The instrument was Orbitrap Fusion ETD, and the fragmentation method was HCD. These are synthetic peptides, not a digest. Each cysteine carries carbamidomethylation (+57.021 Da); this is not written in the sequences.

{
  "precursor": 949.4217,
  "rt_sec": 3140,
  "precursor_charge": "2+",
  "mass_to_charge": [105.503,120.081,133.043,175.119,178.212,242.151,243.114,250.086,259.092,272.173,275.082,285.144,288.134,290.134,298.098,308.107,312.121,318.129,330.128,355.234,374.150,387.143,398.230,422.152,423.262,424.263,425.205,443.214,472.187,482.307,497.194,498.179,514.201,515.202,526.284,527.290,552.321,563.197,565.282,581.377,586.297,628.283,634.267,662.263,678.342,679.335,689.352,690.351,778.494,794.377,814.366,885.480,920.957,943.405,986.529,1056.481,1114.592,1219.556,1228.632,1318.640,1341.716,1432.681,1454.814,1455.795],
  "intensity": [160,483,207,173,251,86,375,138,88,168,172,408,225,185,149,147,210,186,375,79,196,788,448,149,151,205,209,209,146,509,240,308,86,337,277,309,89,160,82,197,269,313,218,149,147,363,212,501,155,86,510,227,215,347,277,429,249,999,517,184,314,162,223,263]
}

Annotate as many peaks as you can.
250.09 (y2) | 387.14 (y3) | 515.20 (y4) | 628.28 (y5) | 814.37 (y6) | 943.41 (y7) | 1056.48 (y8) | 1219.56 (y9) | 1318.64 (y10) | 1432.68 (y11) | 497.19 (y4-H2O) | 498.18 (y4-NH3) | 288.13 (b3-H2O) | 563.20 (b5-NH3) | 662.26 (b6-NH3) | 374.15 (int CNV) | 422.15 (int FCN) | 565.28 (int WIQH) | 120.08 (imm F) | 133.04 (imm C(cam))

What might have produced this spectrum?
{"ASFCNVYLEWIQHCA": "confident"}

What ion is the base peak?
The signal at m/z 1219.556 corresponds to y9, namely the last 9 residues (YLEWIQHCA), charge 1+.

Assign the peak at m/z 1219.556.
The ion observed at m/z 1219.556 is y9. It represents the last 9 residues (YLEWIQHCA), charge 1+.

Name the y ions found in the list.
y2, y3, y4, y5, y6, y7, y8, y9, y10 and y11.